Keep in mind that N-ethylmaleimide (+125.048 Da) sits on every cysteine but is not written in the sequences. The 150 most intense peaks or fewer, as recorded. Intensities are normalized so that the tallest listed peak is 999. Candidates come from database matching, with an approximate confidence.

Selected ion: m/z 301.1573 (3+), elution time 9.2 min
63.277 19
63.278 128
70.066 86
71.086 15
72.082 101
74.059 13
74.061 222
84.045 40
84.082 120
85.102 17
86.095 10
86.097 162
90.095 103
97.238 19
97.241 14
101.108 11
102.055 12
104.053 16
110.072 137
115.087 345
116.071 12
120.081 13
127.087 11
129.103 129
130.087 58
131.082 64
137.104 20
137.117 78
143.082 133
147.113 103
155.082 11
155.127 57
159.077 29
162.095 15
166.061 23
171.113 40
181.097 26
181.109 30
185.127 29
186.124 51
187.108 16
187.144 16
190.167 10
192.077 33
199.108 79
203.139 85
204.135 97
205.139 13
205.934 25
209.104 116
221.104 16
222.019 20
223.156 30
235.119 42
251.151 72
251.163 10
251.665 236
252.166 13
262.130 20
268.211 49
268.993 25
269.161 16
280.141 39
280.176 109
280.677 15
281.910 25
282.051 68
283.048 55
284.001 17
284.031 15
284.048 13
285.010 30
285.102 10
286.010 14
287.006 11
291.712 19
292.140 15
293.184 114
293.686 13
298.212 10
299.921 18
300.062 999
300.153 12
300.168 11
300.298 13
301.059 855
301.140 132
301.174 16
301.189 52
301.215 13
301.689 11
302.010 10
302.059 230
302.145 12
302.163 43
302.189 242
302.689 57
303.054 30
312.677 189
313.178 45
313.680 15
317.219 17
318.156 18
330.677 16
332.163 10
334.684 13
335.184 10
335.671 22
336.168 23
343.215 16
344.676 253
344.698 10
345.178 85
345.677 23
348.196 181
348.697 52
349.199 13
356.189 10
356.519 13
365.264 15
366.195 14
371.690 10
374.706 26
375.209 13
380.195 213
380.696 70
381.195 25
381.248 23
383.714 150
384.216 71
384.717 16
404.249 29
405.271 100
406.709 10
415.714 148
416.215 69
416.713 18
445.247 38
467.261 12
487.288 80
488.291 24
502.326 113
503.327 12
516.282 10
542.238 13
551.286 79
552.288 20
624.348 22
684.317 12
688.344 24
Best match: AAAHM[Oxidation]SLGK, probability 99%
PTMs: oxidation on M5; Chemical formula: C37H64N12O12S; Calculated mass: 900.4487 Da; Share of listed intensity explained: 38%; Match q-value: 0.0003; Species: Drosophila melanogaster; Precursor neutral mass: 900.450 Da
Annotation: [(115.087, "a2"), (344.676, "y6(2+)"), (74.061, "y1(2+)"), (380.195, "y7(2+)"), (312.677, "y6-CH4SO(2+)"), (348.196, "y7-CH4SO(2+)"), (86.097, "Imm-L/I"), (383.714, "y8-CH4SO(2+)"), (415.714, "y8(2+)"), (110.072, "Imm-H"), (143.082, "b2"), (129.103, "y1-H2O"), (84.082, "Imm-K-NH3"), (147.113, "y1"), (204.135, "y2"), (345.178, "y6(2+)+i"), (487.288, "y5-CH4SO"), (551.286, "y5"), (384.216, "y8-CH4SO(2+)+i"), (380.696, "y7(2+)+i"), (416.215, "y8(2+)+i"), (130.087, "y1-NH3"), (348.697, "y7-CH4SO(2+)+i"), (186.124, "a3"), (313.178, "y6-CH4SO(2+)+i"), (280.141, "AAH internal"), (404.249, "y4"), (381.195, "y7(2+)+2i"), (688.344, "y6"), (488.291, "y5-CH4SO+i"), (345.677, "y6(2+)+2i"), (624.348, "y6-CH4SO"), (335.671, "y6-H2O(2+)"), (552.288, "y5+i"), (416.713, "y8(2+)+2i"), (317.219, "y3"), (104.053, "Imm-M"), (187.108, "y2-NH3"), (384.717, "y8-CH4SO(2+)+2i"), (313.680, "y6-CH4SO(2+)+2i"), (205.139, "y2+i"), (349.199, "y7-CH4SO(2+)+2i"), (101.108, "Imm-K"), (406.709, "y8-H2O(2+)")]

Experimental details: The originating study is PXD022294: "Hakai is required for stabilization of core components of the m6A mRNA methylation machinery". Species: Drosophila melanogaster. Conditions of this sample: strain: S2R+; material: cells; silac mix: Hakai knockdown (heavy) vs lacZ control knockdown (light), forward. Enzymatic digestion was performed using trypsin. The instrument was Q Exactive Plus, and the fragmentation method was HCD.